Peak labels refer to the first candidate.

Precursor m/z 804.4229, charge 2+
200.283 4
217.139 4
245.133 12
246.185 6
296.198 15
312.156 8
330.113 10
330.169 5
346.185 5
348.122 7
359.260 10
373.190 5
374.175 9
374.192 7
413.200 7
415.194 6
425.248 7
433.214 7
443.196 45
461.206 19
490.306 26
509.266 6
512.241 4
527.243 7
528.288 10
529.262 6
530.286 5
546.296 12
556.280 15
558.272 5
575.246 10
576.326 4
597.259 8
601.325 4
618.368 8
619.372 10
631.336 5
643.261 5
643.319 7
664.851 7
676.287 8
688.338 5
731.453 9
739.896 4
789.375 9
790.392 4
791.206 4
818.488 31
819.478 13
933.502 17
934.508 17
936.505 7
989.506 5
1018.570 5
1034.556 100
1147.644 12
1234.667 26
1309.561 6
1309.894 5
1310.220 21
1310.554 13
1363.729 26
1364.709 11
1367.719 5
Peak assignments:
246.185  y(2)
359.260  y(3)
490.306  y(4)
618.368  y(5)
731.453  y(6)
818.488  y(7)
933.502  y(8)
1034.556  y(9)
1147.644  y(10)
1234.667  y(11)
1363.729  y(12)
245.133  b(2)
374.175  b(3)
461.206  b(4)
509.266  y(9)-NH3++
443.196  b(4)-H2O
556.280  b(5)-H2O
217.139  a(2)
346.185  a(3)
433.214  a(4)
312.156  internal ESI-H2O
330.113  internal MES-H2O
330.169  internal ESI
348.122  internal MES
373.190  internal LQM
934.508  y(8) isotope
Suggested sequence: LMESITDSLQMLVK (confidence 99%)
Modified residues: none
Chemical formula: C69H122N16O23S2
Calculated monoisotopic mass: 1606.8310 Da
Precursor error: +0.1 ppm
Intensity explained: 61%
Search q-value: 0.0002
Observed mass: 1606.831 Da

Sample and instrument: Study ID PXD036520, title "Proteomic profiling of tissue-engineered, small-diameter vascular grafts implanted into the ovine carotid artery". Sample from Ovis aries. The peptides come from proteins digested with trypsin. Instrument | timsTOF Pro.